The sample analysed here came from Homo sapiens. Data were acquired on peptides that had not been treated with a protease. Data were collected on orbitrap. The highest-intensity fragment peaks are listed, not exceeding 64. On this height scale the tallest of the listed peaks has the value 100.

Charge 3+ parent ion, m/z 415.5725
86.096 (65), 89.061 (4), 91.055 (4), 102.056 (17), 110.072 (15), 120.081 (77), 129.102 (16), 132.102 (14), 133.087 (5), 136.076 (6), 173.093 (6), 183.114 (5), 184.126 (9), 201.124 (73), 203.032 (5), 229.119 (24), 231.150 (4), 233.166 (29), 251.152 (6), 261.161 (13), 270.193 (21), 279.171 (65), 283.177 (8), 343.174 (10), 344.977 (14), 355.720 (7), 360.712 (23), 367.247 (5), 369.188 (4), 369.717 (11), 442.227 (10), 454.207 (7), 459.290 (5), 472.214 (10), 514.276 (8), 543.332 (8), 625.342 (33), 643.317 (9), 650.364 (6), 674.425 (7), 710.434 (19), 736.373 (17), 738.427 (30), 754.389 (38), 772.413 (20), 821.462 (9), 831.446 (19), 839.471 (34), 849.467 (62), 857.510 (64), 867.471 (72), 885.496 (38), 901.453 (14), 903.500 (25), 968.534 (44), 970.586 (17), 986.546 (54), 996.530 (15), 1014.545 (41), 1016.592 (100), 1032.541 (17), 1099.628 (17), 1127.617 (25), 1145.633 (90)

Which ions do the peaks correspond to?
86.096: imm. L/I
102.056: imm. E
120.081: imm. F
132.102: y1
201.124: a2
229.119: b2
261.161: y2-H2O
279.171: y2
283.177: internal PGK
343.174: internal ADR
369.188: internal DRP
472.214: internal EADR
543.332: internal PGKLF
674.425: y6
1016.592: y9
1127.617: y10-H2O
1145.633: y10

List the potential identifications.
VEADRPGKLFI
Confidence: 0.99

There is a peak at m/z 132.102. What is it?
m/z 132.102 represents y1, namely the last residue (I), charge 1+.

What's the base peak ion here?
The peak at m/z 1016.592 is y9: the last 9 residues (ADRPGKLFI), charge 1+.

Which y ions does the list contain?
y1, y2, y6, y9 and y10.